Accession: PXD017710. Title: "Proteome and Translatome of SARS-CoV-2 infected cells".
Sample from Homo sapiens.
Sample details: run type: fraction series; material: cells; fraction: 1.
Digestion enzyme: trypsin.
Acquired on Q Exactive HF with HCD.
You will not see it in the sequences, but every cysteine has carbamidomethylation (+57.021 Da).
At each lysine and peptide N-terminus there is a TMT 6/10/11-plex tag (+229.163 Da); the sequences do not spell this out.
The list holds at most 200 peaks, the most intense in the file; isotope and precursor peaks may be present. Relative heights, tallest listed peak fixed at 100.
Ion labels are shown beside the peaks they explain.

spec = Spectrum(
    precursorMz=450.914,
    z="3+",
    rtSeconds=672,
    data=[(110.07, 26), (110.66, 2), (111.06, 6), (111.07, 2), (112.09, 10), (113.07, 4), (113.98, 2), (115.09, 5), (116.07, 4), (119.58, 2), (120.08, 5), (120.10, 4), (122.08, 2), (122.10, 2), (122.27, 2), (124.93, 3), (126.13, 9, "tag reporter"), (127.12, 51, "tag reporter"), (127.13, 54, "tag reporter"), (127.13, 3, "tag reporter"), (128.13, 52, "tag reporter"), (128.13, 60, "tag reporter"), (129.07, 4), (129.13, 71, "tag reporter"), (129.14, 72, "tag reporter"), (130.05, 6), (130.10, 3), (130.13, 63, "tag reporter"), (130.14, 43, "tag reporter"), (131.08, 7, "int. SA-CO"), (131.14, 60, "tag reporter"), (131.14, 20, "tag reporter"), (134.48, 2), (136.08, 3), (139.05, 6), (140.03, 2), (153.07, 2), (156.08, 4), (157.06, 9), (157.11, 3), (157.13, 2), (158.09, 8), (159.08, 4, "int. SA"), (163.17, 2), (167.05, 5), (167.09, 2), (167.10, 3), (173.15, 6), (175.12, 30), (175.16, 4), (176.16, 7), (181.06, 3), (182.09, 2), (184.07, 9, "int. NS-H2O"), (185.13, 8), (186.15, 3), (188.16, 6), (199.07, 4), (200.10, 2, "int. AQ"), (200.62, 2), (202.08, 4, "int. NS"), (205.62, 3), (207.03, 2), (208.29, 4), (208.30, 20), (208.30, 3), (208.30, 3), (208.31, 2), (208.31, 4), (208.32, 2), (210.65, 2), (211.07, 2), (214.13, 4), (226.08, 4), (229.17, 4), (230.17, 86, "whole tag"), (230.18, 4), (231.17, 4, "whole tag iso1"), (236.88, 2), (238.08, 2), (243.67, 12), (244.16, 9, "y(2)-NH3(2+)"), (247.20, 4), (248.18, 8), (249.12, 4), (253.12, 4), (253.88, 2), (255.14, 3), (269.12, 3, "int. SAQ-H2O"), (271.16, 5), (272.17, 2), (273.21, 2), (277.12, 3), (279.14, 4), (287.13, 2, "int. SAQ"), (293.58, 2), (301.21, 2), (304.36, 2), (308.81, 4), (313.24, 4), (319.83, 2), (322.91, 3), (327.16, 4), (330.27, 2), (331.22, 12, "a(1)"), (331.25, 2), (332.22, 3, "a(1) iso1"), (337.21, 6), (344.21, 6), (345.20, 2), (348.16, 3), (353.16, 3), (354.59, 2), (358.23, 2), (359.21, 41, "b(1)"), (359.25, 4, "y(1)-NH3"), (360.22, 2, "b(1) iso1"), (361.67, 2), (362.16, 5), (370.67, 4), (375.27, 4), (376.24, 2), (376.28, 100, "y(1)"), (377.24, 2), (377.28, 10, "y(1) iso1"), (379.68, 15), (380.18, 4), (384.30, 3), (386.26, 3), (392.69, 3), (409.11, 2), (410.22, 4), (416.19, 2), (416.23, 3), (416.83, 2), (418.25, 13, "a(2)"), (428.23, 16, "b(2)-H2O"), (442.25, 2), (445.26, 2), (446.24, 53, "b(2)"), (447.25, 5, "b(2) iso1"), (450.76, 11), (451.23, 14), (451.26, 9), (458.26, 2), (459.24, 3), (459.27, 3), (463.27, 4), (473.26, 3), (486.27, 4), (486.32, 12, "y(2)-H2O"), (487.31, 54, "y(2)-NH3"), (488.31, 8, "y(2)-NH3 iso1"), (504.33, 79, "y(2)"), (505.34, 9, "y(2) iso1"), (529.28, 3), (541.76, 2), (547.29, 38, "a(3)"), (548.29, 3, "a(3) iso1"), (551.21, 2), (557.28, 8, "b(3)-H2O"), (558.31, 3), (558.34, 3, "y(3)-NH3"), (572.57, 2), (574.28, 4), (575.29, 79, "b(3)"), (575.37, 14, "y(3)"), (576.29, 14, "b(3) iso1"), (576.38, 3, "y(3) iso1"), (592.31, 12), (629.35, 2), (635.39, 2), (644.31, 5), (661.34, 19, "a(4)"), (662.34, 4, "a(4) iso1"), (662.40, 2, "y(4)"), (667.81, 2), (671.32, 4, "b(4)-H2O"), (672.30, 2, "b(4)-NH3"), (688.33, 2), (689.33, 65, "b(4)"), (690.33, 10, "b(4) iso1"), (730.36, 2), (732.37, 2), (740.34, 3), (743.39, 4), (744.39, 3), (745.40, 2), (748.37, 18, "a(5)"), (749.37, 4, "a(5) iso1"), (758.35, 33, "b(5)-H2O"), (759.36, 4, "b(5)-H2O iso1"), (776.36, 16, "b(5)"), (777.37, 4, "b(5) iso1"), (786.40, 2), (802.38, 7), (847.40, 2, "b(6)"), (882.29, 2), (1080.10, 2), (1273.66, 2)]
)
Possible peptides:
* ESENSAQK	0.99
Modified residues: only the fixed ones; Molecular formula: C50[13C]8H97N13[15N]2O21; Intensity explained: 71%; Backbone bonds with an ion: 7 of 7; Neutral mass: 1349.720 Da